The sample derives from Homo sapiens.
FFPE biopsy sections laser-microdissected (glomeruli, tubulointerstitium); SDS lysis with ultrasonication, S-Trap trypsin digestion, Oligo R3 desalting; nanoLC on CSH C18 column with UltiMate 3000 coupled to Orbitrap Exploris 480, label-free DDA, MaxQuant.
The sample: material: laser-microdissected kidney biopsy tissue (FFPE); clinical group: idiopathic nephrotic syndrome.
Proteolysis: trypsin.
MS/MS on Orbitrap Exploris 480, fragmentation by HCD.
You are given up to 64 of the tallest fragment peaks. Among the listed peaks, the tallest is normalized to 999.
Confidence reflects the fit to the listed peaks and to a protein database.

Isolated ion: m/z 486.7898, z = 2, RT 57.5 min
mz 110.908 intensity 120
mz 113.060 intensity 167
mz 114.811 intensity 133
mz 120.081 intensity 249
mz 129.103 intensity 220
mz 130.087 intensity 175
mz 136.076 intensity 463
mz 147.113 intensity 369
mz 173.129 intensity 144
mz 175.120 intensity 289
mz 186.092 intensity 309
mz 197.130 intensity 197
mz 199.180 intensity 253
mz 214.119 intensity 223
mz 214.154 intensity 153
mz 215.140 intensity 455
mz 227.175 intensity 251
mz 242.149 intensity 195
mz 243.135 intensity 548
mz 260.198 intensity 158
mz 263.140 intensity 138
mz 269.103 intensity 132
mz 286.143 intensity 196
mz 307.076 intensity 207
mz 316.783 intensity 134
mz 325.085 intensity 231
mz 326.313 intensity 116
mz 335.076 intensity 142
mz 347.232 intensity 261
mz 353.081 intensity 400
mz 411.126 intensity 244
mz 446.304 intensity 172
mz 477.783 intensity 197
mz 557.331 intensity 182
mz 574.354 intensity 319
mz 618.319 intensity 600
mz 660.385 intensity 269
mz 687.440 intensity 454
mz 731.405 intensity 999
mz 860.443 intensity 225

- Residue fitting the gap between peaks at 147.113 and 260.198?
  Gap of 113.085 observed, consistent with residue mass 113.084 for leucine or isoleucine (L/I).

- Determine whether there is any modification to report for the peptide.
  No reportable modification.

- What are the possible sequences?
  1. DGLIQVSIK, probability 99%

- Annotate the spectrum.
  - y1-H2O+, 129.103
- y1-NH3+, 130.087
- y1+, 147.113
- y4-NH3++, 215.140
- y2+, 260.198
- b3+, 286.143
- y3+, 347.232
- y4+, 446.304
- prec-H2O++, 477.783
- y5-NH3+, 557.331
- y5+, 574.354
- y6+, 687.440